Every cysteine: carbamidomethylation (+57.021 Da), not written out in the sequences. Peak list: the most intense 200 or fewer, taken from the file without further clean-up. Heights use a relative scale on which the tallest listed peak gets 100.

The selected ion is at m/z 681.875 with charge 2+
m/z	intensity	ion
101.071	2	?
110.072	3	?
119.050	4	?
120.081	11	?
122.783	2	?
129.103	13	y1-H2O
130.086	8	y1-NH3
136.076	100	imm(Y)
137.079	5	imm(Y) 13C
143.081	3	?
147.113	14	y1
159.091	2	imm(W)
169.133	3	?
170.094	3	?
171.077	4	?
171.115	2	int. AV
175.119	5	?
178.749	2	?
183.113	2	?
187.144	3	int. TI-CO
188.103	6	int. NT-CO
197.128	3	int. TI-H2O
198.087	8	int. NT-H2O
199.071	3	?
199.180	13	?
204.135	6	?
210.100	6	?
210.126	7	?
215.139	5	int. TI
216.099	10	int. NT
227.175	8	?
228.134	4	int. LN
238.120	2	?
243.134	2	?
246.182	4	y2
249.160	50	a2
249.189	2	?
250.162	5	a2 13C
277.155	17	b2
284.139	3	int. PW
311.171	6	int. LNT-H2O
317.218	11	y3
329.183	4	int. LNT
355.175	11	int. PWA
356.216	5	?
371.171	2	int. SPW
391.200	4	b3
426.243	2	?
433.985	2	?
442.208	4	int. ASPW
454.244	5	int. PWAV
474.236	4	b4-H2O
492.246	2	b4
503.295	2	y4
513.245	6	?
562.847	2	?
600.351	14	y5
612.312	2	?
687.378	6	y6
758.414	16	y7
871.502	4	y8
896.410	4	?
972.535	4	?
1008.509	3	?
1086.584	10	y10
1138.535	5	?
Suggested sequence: YLNTIASPWAVK
Reliability: 0.99
Theoretical neutral mass: 1361.7343 Da
Taxon: Cupriavidus necator
Precursor neutral mass: 1361.735 Da

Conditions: Sampled organism(s): Cupriavidus necator H16. Recorded for this sample: strain: Re2058/pCB113 (derived from H16); material: promoter pull-down eluate from crude protein extract; medium: mineral salts medium with canola oil and urea; treatment: promoter DNA pull-down. enzyme=trypsin. The measurements were made on Q Exactive HF. Note that fragments of known charge are reported as if singly charged.